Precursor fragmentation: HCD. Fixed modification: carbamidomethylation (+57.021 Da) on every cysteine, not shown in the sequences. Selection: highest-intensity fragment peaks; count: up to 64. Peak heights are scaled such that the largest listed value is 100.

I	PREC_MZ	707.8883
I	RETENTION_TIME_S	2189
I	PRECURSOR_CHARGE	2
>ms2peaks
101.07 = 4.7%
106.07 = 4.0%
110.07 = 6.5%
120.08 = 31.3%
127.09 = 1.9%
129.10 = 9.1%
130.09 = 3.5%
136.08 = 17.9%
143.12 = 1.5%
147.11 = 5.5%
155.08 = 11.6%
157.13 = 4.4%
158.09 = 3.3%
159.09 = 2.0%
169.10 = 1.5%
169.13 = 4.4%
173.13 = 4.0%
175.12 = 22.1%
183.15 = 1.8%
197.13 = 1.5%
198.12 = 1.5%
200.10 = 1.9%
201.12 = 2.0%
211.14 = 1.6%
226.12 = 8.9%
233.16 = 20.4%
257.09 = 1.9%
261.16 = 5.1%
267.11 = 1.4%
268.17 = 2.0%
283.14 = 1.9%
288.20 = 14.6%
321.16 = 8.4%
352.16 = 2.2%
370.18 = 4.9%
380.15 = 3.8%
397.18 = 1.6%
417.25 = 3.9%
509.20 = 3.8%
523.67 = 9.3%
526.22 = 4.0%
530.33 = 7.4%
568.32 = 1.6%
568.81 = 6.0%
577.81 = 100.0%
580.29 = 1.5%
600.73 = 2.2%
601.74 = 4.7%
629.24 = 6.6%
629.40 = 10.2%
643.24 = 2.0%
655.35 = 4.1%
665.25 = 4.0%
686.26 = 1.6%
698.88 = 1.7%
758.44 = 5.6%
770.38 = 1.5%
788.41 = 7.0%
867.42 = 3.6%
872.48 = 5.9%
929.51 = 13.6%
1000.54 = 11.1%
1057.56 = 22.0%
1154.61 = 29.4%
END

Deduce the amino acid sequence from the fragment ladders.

The precursor at m/z 707.8883, charge 2+, has a neutral mass of 1413.762 Da.

With water plus a proton (19.018) as the starting point, the y ladder from the C-terminus reads:
y1 175.12: +156.10 = R
y2 288.20: +113.08 = L/I
y3 417.25: +129.05 = E
y4 530.33: +113.08 = L/I
y5 629.40: +99.07 = V
y6 758.44: +129.04 = E
y7 872.48: +114.04 = N
y8 929.51: +57.03 = G
y9 1000.54: +71.03 = A
y10 1057.56: +57.02 = G
y11 1154.61: +97.05 = P
From the last y ion to the whole peptide (MH+): 260.16 = possibly F + L/I (order not shown)

Result: [260.16]PGAGNEVLELR, incomplete where a mass is shown. L is written for L/I.

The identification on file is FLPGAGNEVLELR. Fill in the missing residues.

FL accounts for the 260.16 gap (calc. 260.152).
Its calculated mass is 1413.762 Da, and the precursor gives 1413.762.

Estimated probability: 99%
Interpreted peaks: y1 at 175.12, y2 at 288.20, y3 at 417.25, y4 at 530.33, y5 at 629.40, y6 at 758.44, y7 at 872.48, y8 at 929.51, y9 at 1000.54, y10 at 1057.56, y11 at 1154.61, y11(2+) at 577.81, b2 at 261.16, y1-NH3 at 158.09, y11-H2O(2+) at 568.81, a2 at 233.16, parent-H2O(2+) at 698.88, int PG-CO at 127.09, int PG at 155.08, int LP-CO at 183.15, int LP at 211.14, int PGA at 226.12, int LPG at 268.17, int PGAG at 283.14, int PGAGN at 397.18, int PGAGNE at 526.22, F immonium at 120.08